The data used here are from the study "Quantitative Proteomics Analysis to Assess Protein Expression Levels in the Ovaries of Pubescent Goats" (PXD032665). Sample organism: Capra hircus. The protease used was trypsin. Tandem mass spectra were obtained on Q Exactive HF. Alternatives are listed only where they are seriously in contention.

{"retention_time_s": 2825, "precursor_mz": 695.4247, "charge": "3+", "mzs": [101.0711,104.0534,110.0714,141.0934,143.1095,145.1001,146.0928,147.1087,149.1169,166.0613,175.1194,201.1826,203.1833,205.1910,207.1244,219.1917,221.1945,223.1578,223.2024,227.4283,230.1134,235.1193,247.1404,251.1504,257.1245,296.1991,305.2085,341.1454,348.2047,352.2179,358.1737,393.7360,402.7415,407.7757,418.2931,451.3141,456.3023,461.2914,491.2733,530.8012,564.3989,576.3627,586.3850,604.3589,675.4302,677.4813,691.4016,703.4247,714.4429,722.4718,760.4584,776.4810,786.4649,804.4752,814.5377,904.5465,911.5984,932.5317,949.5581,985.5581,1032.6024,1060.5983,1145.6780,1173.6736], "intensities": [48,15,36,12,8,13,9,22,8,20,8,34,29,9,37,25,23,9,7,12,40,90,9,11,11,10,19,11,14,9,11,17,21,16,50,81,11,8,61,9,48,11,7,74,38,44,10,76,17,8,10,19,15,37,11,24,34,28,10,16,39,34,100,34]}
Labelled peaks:
| m/z | ion |
|---|---|
| 451.3141 | y1 +K(itraq8) |
| 564.3989 | y2 +L |
| 677.4813 | y3 +L |
| 814.5377 | y4 +H |
| 407.7757 | y4^2+ |
| 911.5984 | y5 +P |
| 456.3023 | y5^2+ |
| 491.2733 | b1 +(itraq8)-E(cam) |
| 604.3589 | b2 +L |
| 703.4247 | b3 +V |
| 804.4752 | b4 +T |
| 932.5317 | b5 +Q |
| 1060.5983 | b6 +Q |
| 1173.6736 | b7 +L |
| 786.4649 | b4-H2O |
| 576.3627 | a2 |
| 675.4302 | a3 |
| 776.4810 | a4 |
| 1145.6780 | a7 |
| 207.1244 | PH-CO internal |
| 230.1134 | TQ internal |
| 235.1193 | PH internal |
| 251.1504 | HL internal |
| 257.1245 | QQ internal |
| 348.2047 | LPH internal |
| 358.1737 | TQQ internal |
| 101.0711 | Q immonium |
| 110.0714 | H immonium |
Top candidate: (itraq8)-E(cam)LVTQQLPHLLK(itraq8)
Match probability: 90%
Modifications: an iTRAQ 8-plex tag on the N-terminus, carbamidomethylation on E1 and an iTRAQ 8-plex tag on K12 | Chemical formula: C81[13C]14H162N24[15N]2O25 | Monoisotopic mass: 2083.2615 Da | Precursor error: -4.4 ppm | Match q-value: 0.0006 | Protein match: Protein S100-A13 (S100A13, A0A452DSQ1) | Species: Capra hircus